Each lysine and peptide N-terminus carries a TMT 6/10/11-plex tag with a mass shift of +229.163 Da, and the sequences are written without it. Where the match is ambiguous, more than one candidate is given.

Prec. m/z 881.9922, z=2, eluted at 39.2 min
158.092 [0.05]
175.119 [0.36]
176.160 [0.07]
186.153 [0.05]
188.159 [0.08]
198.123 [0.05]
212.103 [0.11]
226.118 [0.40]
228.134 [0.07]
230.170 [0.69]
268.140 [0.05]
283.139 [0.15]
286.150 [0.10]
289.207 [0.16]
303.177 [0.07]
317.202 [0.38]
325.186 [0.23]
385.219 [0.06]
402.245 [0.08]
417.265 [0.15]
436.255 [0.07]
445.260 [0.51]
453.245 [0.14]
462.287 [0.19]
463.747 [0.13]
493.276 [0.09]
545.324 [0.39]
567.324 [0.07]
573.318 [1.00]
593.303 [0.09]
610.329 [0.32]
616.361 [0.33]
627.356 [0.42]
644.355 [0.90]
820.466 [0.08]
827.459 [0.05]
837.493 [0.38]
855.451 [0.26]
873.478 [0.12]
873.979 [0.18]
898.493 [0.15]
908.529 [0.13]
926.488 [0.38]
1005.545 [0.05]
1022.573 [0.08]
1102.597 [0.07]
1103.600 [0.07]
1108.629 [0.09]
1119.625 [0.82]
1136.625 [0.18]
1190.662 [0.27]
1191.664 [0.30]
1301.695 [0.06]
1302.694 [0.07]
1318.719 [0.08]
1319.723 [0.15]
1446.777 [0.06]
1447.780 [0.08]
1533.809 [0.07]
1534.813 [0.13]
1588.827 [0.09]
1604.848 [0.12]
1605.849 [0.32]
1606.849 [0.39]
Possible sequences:
- SQQAPNAPLPQVQR (prob. 99%)
Calculated mass: 1761.9689 Da
Error: +0.6 ppm
Explained intensity: 85%
Precursor neutral mass: 1761.970 Da
Fragment ions: 175.119 = y1; 303.177 = y2; 402.245 = y3; 627.356 = y5; 837.493 = y7; 908.529 = y8; 1022.573 = y9; 1119.625 = y10; 1190.662 = y11; 1318.719 = y12; 1446.777 = y13; 317.202 = b1; 445.260 = b2; 573.318 = b3; 644.355 = b4; 855.451 = b6; 926.488 = b7; 1136.625 = b9; 158.092 = y1-NH3; 286.150 = y2-NH3; 385.219 = y3-NH3; 610.329 = y5-NH3; 820.466 = y7-NH3; 1102.597 = y10-NH3; 1301.695 = y12-NH3; 289.207 = a1; 417.265 = a2; 545.324 = a3; 616.361 = a4; 827.459 = a6; 898.493 = a7; 1108.629 = a9; 873.478 = prec-NH3^2; 198.123 = internal-PQ-CO; 212.103 = internal-PN; 226.118 = internal-PQ; 228.134 = internal-QV; 283.139 = internal-APN; 325.186 = internal-PQV; 436.255 = internal-PLPQ; 453.245 = internal-PQVQ; 493.276 = internal-PNAPL; 230.170 = cleaved tag; 873.979 = prec-NH3^2+i; 1103.600 = y10-NH3+i; 1191.664 = y11+i; 1302.694 = y12-NH3+i; 1447.780 = y13+i

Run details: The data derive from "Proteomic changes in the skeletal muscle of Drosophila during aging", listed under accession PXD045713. Taxon: Drosophila melanogaster. Experimental condition: run type: fraction series; strain: w1118; material: thorax (skeletal muscle), male; mixed conditions: age 1 week and 8 weeks; fraction: 10. Digestion of the proteins employed trypsin. Fragmentation: HCD; instrument: Orbitrap Fusion.